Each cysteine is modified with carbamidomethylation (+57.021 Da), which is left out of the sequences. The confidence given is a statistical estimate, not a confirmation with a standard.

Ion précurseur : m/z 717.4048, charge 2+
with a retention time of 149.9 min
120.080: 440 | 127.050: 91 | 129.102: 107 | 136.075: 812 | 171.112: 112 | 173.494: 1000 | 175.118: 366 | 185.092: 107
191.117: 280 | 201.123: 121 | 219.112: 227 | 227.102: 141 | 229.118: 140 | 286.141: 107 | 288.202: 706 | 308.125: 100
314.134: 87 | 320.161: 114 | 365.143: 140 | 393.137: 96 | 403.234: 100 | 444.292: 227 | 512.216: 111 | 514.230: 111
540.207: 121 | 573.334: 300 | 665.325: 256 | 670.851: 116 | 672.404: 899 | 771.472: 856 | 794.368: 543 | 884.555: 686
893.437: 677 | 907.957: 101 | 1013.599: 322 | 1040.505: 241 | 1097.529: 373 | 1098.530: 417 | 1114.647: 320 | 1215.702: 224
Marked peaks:
120.080 F immonium
171.112 internal AV
175.118 y1
191.117 a2
201.123 internal VE-CO
219.112 b2
229.118 internal VE
320.161 b3
444.292 y4
573.334 y5
672.404 y6
771.472 y7
884.555 y8
1013.599 y9
1114.647 y10
1215.702 y11
Peptide: AFTTELVVEAVVR
Est. probability: 0.99
Molecular formula: C65H108N16O20 | Share of listed intensity explained: 46% | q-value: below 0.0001 | Protein: Coiled-coil domain-containing protein 22 (Ccdc22, Q9JIG7) | Position in protein: 28-40 | Protein's organism: Mus musculus | Order taken from the database: A1-F2, A10-V12

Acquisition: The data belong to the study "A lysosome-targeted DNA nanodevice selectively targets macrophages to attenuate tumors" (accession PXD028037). Sample from Mus musculus. The sample was digested using trypsin. Fragmentation by HCD; spectra measured on Orbitrap Fusion Lumos.